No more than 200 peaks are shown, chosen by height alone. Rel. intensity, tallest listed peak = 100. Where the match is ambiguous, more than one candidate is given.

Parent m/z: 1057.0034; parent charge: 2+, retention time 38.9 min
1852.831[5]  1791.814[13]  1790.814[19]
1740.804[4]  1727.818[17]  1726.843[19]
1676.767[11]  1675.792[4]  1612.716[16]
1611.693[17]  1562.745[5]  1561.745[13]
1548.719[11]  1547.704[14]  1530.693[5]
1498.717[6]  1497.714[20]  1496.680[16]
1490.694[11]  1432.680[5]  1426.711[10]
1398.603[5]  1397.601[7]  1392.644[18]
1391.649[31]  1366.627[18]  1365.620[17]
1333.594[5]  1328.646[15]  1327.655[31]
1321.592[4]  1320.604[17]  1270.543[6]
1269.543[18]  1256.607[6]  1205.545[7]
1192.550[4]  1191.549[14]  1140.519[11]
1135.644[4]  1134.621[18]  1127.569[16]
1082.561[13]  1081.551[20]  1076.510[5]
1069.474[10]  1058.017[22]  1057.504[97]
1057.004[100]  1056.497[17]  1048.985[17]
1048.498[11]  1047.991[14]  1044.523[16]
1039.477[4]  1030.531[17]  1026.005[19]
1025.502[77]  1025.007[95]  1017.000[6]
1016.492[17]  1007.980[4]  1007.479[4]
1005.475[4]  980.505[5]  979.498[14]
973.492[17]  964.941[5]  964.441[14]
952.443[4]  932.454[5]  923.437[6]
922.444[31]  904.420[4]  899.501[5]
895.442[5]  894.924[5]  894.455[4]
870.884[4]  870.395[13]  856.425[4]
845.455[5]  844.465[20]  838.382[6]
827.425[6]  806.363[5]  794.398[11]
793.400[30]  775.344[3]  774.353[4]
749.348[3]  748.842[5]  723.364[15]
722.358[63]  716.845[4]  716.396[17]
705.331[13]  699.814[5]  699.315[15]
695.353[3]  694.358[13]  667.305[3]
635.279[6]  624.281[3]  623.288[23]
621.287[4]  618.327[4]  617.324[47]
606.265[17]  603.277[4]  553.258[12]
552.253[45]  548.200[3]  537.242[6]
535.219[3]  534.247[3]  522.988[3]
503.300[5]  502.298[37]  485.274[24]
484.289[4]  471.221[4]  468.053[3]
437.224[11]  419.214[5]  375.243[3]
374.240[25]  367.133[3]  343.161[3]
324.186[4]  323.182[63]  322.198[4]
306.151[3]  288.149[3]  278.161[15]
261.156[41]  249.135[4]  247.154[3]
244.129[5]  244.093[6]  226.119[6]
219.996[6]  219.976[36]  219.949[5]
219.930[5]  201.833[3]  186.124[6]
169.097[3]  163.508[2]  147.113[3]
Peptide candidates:
1. [Carbamidomethyl]-KHNDAVAEM[Oxidation]AEQVDQLNK 55%
2. K[Carbamidomethyl]HNDAVAEM[Oxidation]AEQVDQLNK 30%
The fragments leave the site open.
Precursor neutral mass: 2111.992 Da
Fragment matches for the first candidate: 147.113 y1, 261.156 y2, 374.240 y3, 502.298 y4, 617.324 y5, 716.396 y6, 844.465 y7, 973.492 y8, 1044.523 y9, 1191.549 y10, 1320.604 y11, 1391.649 y12, 1490.694 y13, 1561.745 y14, 1676.767 y15, 1790.814 y16, 964.441 y17^2+, 186.124 b1, 323.182 b2, 437.224 b3, 552.253 b4, 623.288 b5, 722.358 b6, 793.400 b7, 922.444 b8, 1069.474 b9, 1140.519 b10, 1269.543 b11, 635.279 b11^2+, 1397.601 b12, 699.315 b12^2+, 1496.680 b13, 748.842 b13^2+, 1611.693 b14, 806.363 b14^2+, 870.395 b15^2+, 1852.831 b16, 244.129 y2-NH3, 484.289 y4-H2O, 485.274 y4-NH3, 827.425 y7-NH3, 1127.569 y10-CH4SO, 1256.607 y11-CH4SO, 1327.655 y12-CH4SO, 1426.711 y13-CH4SO, 306.151 b2-NH3, 419.214 b3-H2O, 534.247 b4-H2O, 535.219 b4-NH3, 606.265 b5-NH3, 705.331 b6-NH3, 904.420 b8-H2O, 1005.475 b9-CH4SO, 1076.510 b10-CH4SO, 1205.545 b11-CH4SO, 1432.680 b13-CH4SO, 1547.704 b14-CH4SO, 694.358 a6, 1025.007 parent-CH4SO^2+, 1047.991 parent-H2O^2+, 1057.004 parent^2+, 244.093 int DQ, 343.161 int QVD, 367.133 int HND, 471.221 int QVDQ, 324.186 b2 M+1, 375.243 y3 M+1, 503.300 y4 M+1, 553.258 b4 M+1, 618.327 y5 M+1, 699.814 b12^2+ M+1, 723.364 b6 M+1, 749.348 b13^2+ M+1, 794.398 b7 M+1, 964.941 y17^2+ M+1, 1025.502 parent-CH4SO^2+ M+1, 1026.005 parent-CH4SO^2+ M+2, 1048.498 parent-H2O^2+ M+1, 1057.504 parent^2+ M+1, 1192.550 y10 M+1, 1270.543 b11 M+1, 1392.644 y12 M+1, 1398.603 b12 M+1, 1548.719 b14-CH4SO M+1, 1562.745 y14 M+1, 1791.814 y16 M+1

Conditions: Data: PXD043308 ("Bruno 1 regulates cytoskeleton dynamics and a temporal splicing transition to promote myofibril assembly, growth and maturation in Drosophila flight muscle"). The sample analysed here came from Drosophila melanogaster. Sample conditions: material: flight muscle. Digestion of the proteins employed trypsin. Instrument: Q Exactive HF (fragmentation by HCD).